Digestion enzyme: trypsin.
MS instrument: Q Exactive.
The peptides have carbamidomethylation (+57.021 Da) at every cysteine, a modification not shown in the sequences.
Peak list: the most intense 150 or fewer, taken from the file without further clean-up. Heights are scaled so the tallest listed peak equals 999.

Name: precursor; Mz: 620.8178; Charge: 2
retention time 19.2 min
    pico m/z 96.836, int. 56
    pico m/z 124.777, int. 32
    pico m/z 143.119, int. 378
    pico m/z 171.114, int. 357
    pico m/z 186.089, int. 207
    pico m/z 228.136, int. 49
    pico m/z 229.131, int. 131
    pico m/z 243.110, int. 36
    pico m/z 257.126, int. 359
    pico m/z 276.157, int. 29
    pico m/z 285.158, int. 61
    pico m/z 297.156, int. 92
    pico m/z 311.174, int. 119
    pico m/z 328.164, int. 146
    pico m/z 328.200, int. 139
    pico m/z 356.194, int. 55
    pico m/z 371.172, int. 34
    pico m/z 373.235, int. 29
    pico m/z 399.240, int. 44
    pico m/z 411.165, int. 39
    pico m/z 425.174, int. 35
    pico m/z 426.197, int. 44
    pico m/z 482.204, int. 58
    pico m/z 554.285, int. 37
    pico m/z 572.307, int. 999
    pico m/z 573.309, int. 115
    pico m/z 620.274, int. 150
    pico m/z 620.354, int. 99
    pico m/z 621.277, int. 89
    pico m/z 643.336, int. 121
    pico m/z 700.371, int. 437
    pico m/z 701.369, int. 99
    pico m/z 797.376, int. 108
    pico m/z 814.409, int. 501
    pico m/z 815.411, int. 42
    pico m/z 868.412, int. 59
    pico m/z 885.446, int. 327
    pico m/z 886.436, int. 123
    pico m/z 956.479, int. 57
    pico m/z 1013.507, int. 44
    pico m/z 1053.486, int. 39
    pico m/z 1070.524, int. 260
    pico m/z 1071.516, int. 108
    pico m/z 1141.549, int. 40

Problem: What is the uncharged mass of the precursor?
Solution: Result 1239.621 Da; calc: (m/z − 1.00728) × 2.

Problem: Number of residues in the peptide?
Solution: 14 amino acid residues.

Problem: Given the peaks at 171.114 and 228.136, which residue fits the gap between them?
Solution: A difference of 57.022 is observed; it matches glycine (G), residue mass 57.021.

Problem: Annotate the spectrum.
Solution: 276.157 y2 +EK, 572.307 y5 +PAQ, 700.371 y7 +GA, 814.409 y8 +N, 885.446 y9 +A, 956.479 y10 +A, 1013.507 y11 +G, 1070.524 y12 +G, 171.114 b2 +VA, 228.136 b3 +G, 285.158 b4 +G, 356.194 b5 +A, 797.376 y8-NH3, 143.119 a2, 328.200 a5, 186.089 internal AN, 243.110 internal ANG, 257.126 internal AAN, 297.156 internal PAQ, 573.309 y5 isotope, 701.369 y7 isotope, 815.411 y8 isotope

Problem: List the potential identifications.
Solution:
1) VAGGAANGAPAQEK [99%]

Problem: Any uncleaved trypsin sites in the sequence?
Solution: None.